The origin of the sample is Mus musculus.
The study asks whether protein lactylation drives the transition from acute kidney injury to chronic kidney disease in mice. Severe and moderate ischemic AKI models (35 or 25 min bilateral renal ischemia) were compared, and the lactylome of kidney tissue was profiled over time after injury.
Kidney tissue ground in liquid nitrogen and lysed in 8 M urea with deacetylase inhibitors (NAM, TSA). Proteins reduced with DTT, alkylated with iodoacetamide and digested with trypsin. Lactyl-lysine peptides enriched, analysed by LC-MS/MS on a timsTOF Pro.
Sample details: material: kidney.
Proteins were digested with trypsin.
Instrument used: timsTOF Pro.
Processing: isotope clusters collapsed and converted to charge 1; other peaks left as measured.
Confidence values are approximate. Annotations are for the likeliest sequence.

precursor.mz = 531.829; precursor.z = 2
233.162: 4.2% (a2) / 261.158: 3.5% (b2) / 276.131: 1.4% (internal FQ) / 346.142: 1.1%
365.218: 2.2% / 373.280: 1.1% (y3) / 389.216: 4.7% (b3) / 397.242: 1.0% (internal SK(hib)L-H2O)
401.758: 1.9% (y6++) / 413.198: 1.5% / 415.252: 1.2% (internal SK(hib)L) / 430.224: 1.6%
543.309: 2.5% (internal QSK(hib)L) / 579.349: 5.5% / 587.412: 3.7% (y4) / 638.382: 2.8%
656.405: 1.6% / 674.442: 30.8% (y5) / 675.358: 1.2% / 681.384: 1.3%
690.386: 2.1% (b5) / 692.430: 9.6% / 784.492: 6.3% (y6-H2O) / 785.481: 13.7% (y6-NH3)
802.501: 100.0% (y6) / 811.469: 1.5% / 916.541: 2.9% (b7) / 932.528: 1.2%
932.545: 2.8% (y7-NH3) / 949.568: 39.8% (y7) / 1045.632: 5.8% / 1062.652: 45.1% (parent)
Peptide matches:
1. LFQSK(hib)LLK: 0.80
2. LFQSK(hib)LIK: 0.05
The I/L forms fit the peaks equally well.